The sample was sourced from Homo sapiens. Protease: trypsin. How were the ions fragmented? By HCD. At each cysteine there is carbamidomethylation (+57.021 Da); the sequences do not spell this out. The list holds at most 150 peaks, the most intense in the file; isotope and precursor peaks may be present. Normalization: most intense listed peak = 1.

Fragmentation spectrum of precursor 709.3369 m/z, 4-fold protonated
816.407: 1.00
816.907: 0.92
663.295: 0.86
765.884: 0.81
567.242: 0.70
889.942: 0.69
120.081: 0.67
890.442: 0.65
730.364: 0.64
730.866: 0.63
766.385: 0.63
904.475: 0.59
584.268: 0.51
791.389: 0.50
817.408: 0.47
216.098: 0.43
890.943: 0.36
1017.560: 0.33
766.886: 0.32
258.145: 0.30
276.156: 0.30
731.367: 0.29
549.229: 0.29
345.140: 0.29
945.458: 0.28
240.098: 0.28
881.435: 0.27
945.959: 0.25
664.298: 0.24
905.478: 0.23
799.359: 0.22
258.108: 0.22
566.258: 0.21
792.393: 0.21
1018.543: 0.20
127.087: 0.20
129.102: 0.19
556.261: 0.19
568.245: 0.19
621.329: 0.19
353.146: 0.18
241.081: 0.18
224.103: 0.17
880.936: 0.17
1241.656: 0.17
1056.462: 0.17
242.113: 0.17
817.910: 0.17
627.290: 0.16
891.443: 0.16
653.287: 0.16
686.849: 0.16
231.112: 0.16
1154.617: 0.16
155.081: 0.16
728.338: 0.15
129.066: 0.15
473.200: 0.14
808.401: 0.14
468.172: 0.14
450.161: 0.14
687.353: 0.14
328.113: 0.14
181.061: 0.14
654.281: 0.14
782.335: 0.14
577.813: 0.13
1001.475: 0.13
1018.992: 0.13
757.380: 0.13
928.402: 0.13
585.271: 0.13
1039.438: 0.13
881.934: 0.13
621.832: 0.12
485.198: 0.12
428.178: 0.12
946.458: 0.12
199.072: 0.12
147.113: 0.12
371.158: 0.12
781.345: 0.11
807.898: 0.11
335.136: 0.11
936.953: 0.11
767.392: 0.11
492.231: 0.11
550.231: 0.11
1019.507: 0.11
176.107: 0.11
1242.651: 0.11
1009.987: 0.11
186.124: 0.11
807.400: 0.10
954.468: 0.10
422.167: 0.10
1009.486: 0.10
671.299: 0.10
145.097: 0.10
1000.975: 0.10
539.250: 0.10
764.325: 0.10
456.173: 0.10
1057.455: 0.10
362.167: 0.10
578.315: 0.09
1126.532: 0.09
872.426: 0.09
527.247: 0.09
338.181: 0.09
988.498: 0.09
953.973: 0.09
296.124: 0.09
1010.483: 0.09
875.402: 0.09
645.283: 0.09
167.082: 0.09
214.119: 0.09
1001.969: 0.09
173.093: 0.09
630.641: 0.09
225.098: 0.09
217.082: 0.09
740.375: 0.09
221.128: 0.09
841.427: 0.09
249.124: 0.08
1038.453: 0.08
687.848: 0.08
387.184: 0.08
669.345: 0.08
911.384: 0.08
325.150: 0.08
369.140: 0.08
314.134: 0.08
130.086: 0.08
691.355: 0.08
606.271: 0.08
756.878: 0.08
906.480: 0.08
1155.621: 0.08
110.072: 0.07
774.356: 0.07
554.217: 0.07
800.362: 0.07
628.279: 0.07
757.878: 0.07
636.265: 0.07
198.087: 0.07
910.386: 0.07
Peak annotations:
147.113  y1 +K
276.156  y2 +E
492.231  y4 +SE
606.271  y5 +N
663.295  y6 +G
791.389  y7 +K
904.475  y8 +L
1017.560  y9 +L
1154.617  y10 +H
577.813  y10(2+)
1241.656  y11 +S
621.329  y11(2+)
686.849  y12(2+) +M
730.364  y13(2+) +S
765.884  y14(2+) +A
816.407  y15(2+) +T
889.942  y16(2+) +F
953.973  y17(2+) +Q
155.081  b2 +GP
242.113  b3 +S
371.158  b4 +E
485.198  b5 +N
584.268  b6 +V
671.299  b7 +S
799.359  b8 +Q
928.402  b9 +E
1056.462  b10 +Q
129.102  y1-H2O
130.086  y1-NH3
258.145  y2-H2O
387.184  y3-H2O
645.283  y6-H2O
774.356  y7-NH3
756.878  y14-H2O(2+)
807.400  y15-H2O(2+)
807.898  y15-NH3(2+)
880.936  y16-H2O(2+)
881.435  y16-NH3(2+)
945.458  y17-NH3(2+)
1009.486  y18-H2O(2+)
224.103  b3-H2O
353.146  b4-H2O
468.172  b5-NH3
566.258  b6-H2O
567.242  b6-NH3
653.287  b7-H2O
781.345  b8-H2O
782.335  b8-NH3
910.386  b9-H2O
1038.453  b10-H2O
1039.438  b10-NH3
127.087  a2
214.119  a3
145.097  internal-TA-CO
173.093  internal-TA
186.124  internal-KG
198.087  internal-SQ-H2O
199.072  internal-SE-H2O
216.098  internal-SQ
217.082  internal-SE
221.128  internal-FT-CO
225.098  internal-SH
231.112  internal-FT-H2O
240.098  internal-QE-H2O
249.124  internal-FT
258.108  internal-QE
296.124  internal-PSE-H2O
314.134  internal-PSE
338.181  internal-SHL
345.140  internal-SQE
428.178  internal-PSEN
473.200  internal-SQEQ
527.247  internal-PSENV
110.072  immonium H
120.081  immonium F
568.245  b6-NH3 iso1
578.315  y10(2+) iso1
585.271  b6 iso1
621.832  y11(2+) iso1
664.298  y6 iso1
687.353  y12(2+) iso1
730.866  y13(2+) iso1
731.367  y13(2+) iso2
757.380  y14-H2O(2+) iso1
757.878  y14-H2O(2+) iso2
766.385  y14(2+) iso1
766.886  y14(2+) iso2
767.392  y14(2+) iso3
792.393  y7 iso1
800.362  b8 iso1
808.401  y15-NH3(2+) iso1
816.907  y15(2+) iso1
817.408  y15(2+) iso2
817.910  y15(2+) iso3
881.934  y16-NH3(2+) iso1
890.442  y16(2+) iso1
890.943  y16(2+) iso2
891.443  y16(2+) iso3
905.478  y8 iso1
906.480  y8 iso2
911.384  b9-H2O iso1
945.959  y17-NH3(2+) iso1
946.458  y17-NH3(2+) iso2
954.468  y17(2+) iso1
1009.987  y18-H2O(2+) iso1
1010.483  y18-H2O(2+) iso2
1155.621  y10 iso1
1242.651  y11 iso1
Best candidate: GPSENVSQEQFTASMSHLLKGNSEEK (98%)
PTMs: none | Elemental formula: C118H188N34O45S | Error: -0.1 ppm | Protein's organism: Homo sapiens | Order not shown by the fragments: G1-P2, S23-E24